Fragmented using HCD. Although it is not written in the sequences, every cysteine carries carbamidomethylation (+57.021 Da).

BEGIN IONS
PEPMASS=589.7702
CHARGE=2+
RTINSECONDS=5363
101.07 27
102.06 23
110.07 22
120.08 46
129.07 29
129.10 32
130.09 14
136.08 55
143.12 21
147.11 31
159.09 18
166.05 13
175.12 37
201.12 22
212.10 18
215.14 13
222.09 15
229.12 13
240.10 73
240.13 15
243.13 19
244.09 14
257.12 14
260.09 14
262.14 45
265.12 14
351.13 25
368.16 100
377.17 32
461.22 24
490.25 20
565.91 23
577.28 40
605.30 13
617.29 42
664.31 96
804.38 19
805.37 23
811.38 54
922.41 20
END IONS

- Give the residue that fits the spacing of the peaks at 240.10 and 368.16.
  Difference 128.06, in line with glutamine (Q) (residue mass 128.06).

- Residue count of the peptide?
  Residue count: 10.

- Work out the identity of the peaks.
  {"y1 +K": 147.11, "y2 +D": 262.14, "y3 +D": 377.17, "y4 +L": 490.25, "y5 +S": 577.28, "y6 +S": 664.31, "y7 +F": 811.38, "b2 +(-17.03)-QQ": 240.10, "b3 +Q": 368.16, "y1-H2O": 129.10, "y1-NH3": 130.09, "y8-NH3": 922.41, "y8-H2O++": 461.22, "b2-H2O": 222.09, "b3-NH3": 351.13, "a2": 212.10, "int SL": 201.12, "int LD": 229.12, "int QQ": 257.12, "immonium Q": 101.07, "immonium F": 120.08}

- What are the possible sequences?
  #1 (-17.03)-QQQFSSLDDK: 99%

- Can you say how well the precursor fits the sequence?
  Calculation gives m/z 589.7698, hence an error of +0.6 ppm.